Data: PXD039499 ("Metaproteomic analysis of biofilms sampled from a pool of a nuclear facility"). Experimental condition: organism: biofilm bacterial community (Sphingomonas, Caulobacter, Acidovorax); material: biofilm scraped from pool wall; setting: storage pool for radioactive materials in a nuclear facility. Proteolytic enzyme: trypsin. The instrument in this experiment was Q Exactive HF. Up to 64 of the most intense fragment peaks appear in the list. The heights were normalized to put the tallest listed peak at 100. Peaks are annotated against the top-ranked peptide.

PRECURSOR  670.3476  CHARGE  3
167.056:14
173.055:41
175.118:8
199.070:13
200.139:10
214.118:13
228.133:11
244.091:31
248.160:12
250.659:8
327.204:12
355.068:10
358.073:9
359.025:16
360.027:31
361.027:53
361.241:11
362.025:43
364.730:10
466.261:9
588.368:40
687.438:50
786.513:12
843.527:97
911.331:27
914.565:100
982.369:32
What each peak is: [(248.160, "y2 +TK"), (361.241, "y3 +I"), (588.368, "y5 +NI"), (687.438, "y6 +V"), (786.513, "y7 +V"), (843.527, "y8 +G"), (914.565, "y9 +A"), (173.055, "b2 +DG"), (244.091, "b3 +A"), (911.331, "b10"), (982.369, "b11 +A"), (200.139, "internal-NI-CO"), (214.118, "internal-VN"), (228.133, "internal-NI"), (327.204, "internal-VNI")]
ID: DGASSSYGADAIAGVVNIITK
P(correct): 0.99
Formula: C86H141N23O32; Theoretical neutral mass: 2008.0113 Da; Mass error: +4.8 ppm; Intensity explained: 69%; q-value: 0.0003; Neutral mass: 2008.021 Da; Residues the ladder does not order: D1-G2, S4-D10, N17-I18, T20-K21